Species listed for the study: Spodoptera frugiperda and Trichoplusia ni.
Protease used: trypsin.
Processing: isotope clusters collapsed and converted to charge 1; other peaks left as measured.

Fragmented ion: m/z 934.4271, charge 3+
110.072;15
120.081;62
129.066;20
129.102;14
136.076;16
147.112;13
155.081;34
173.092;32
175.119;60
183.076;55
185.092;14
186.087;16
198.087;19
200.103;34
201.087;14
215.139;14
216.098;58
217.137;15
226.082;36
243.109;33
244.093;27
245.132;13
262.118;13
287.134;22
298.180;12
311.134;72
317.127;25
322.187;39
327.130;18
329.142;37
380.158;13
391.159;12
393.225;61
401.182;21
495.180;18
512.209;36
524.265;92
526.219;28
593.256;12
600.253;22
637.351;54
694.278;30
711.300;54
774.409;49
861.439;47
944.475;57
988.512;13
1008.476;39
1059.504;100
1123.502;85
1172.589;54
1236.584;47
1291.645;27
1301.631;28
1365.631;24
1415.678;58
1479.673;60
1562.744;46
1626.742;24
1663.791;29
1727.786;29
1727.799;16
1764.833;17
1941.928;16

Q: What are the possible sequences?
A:
1. EAQNTNAMLTTFNEIDM[Oxidation]SHIMAFR (0.99)

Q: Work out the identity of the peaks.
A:
H immonium	110.07
F immonium	120.08
a2	173.09
y1	175.12
b2-H2O	183.08
int NA	186.09
int NT-H2O	198.09
int AQ	200.10
b2	201.09
int LT	215.14
int NT	216.10
int ML-CO	217.14
int NE-H2O	226.08
int QN	243.11
int NE	244.09
int ML	245.13
int FN	262.12
int TNA	287.13
b3-H2O	311.13
int NAM	317.13
y2	322.19
b3	329.14
int FNE	391.16
y3	393.23
y4	524.27
y5	637.35
b7-H2O	711.30
y6	774.41
y7	861.44
y8-CH4SO	944.48
y8	1008.48
y9-CH4SO	1059.50
y9	1123.50
y10-CH4SO	1172.59
y10	1236.58
y11-CH4SO	1301.63
y11	1365.63
y12-CH4SO	1415.68
y12	1479.67
y13-CH4SO	1562.74
y13	1626.74
y14-CH4SO	1663.79
y14	1727.79
y15-CH4SO	1764.83
y16	1941.93

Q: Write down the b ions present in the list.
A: b2 and b3.

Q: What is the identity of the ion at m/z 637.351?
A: The peak at m/z 637.351 is y5: the last 5 residues (IMAFR), charge 1+.

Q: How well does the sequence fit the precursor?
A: Since the calculated m/z is 934.4279, the error works out to -0.9 ppm.

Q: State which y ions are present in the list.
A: y1, y2, y3, y4, y5, y6, y7, y8, y9, y10, y11, y12, y13, y14 and y16.